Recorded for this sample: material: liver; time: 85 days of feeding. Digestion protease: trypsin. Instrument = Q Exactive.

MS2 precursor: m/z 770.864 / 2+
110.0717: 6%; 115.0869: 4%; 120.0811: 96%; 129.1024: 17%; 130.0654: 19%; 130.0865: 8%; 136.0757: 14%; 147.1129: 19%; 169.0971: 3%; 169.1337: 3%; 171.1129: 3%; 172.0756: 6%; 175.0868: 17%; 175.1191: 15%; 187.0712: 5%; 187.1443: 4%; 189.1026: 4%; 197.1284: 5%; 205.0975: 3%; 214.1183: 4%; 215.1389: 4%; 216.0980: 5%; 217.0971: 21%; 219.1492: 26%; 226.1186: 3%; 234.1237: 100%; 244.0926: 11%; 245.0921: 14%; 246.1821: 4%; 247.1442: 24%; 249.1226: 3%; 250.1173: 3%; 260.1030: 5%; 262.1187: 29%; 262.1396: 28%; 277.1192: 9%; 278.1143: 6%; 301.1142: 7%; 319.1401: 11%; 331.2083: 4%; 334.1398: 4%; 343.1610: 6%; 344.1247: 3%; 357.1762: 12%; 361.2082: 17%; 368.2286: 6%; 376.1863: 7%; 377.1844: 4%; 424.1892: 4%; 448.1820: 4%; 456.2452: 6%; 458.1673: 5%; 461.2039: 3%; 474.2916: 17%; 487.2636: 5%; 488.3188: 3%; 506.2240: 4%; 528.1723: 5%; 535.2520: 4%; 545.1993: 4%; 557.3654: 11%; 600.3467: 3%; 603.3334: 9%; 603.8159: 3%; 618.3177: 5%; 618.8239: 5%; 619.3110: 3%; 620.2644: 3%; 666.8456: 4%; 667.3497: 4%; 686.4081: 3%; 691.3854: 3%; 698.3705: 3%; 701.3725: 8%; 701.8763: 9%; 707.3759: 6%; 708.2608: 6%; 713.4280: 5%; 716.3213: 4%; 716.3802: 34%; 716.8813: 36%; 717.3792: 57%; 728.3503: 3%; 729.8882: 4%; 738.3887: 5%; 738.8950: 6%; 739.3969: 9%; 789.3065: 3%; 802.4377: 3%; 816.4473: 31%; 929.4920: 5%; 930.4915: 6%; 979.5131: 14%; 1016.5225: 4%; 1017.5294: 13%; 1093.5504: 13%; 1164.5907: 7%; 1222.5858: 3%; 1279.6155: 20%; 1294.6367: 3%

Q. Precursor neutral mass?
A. In daltons, 1539.713, from (m/z − 1.00728) × 2.

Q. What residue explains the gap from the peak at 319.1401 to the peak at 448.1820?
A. The match is glutamate (E): gap 129.0419, residue mass 129.0426.

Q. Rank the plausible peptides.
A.
  NFGENYVNELVDK [0.90]

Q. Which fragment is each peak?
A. imm. F (120.0811) | y1-H2O (129.1024) | y1-NH3 (130.0865) | imm. Y (136.0757) | y1 (147.1129) | int GE (187.0712) | int FG (205.0975) | int VN (214.1183) | int EN-CO (216.0980) | a2 (234.1237) | int EN (244.0926) | b2-NH3 (245.0921) | int NY-CO (250.1173) | b2 (262.1187) | y2 (262.1396) | int NY (278.1143) | int GEN (301.1142) | b3 (319.1401) | int FGE (334.1398) | int VNE (343.1610) | int NEL (357.1762) | y3 (361.2082) | int NYV (377.1844) | b4 (448.1820) | int VNEL (456.2452) | y4 (474.2916) | int ENYV (506.2240) | b5-NH3 (545.1993) | y5 (603.3334) | b6-NH3 (708.2608) | y6 (717.3792) | y7 (816.4473) | y8 (979.5131) | y9 (1093.5504) | y10 (1222.5858)

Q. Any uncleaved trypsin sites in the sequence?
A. The peptide contains none.